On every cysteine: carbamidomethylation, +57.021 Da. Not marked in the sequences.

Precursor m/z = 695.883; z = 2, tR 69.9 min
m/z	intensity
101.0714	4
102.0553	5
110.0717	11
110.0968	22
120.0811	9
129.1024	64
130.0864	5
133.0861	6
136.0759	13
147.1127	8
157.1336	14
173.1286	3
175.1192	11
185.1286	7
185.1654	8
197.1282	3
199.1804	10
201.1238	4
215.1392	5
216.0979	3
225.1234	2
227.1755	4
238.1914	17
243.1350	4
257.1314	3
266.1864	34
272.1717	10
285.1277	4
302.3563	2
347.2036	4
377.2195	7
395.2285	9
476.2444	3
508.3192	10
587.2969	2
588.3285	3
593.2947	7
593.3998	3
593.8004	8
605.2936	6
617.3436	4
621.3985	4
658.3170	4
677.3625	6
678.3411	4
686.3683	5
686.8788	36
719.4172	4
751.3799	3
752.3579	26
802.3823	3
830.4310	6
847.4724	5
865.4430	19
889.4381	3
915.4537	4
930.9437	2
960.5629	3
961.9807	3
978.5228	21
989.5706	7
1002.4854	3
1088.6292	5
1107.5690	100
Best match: [+42.0106]-LKELIFEETAR (secure, 99%)
Modified residues: acetylation on the N-terminus
Molecular formula: C63H103N15O20
Monoisotopic mass: 1389.7504 Da
Intensity explained: 49%
Cleavages seen: 8 of 10
Source protein: Mitogen-activated protein kinase 1 (MAPK1, P28482)
Residues: 343-353
Organism: Homo sapiens
Order not shown by the fragments: L1-K2, T9-A10
Assigned peaks:
101.0714	4	none
102.0553	5	Imm-E
110.0717	11	none
110.0968	22	none
120.0811	9	Imm-F
129.1024	64	none
130.0864	5	none
133.0861	6	none
136.0759	13	none
147.1127	8	none
157.1336	14	none
173.1286	3	none
175.1192	11	y1
185.1286	7	none
185.1654	8	none
197.1282	3	none
199.1804	10	internal-LI-CO
201.1238	4	none
215.1392	5	internal-EL-CO
216.0979	3	none
225.1234	2	internal-EL-H2O
227.1755	4	internal-LI
238.1914	17	none
243.1350	4	internal-EL
257.1314	3	none
266.1864	34	b2-H2O
272.1717	10	none
285.1277	4	none
302.3563	2	none
347.2036	4	y3
377.2195	7	none
395.2285	9	b3-H2O
476.2444	3	y4
508.3192	10	none
587.2969	2	none
588.3285	3	none
593.2947	7	none
593.3998	3	none
593.8004	8	none
605.2936	6	y5
617.3436	4	none
621.3985	4	b5-H2O
658.3170	4	none
677.3625	6	none
678.3411	4	none
686.3683	5	none
686.8788	36	precursor-H2O(2+)
719.4172	4	none
751.3799	3	none
752.3579	26	y6
802.3823	3	none
830.4310	6	none
847.4724	5	none
865.4430	19	y7
889.4381	3	none
915.4537	4	none
930.9437	2	none
960.5629	3	none
961.9807	3	none
978.5228	21	y8
989.5706	7	none
1002.4854	3	none
1088.6292	5	none
1107.5690	100	y9

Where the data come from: Sample from Homo sapiens. Recorded for this sample: material: cultured breast cancer cells. Digest: trypsin. Fragmentation: HCD.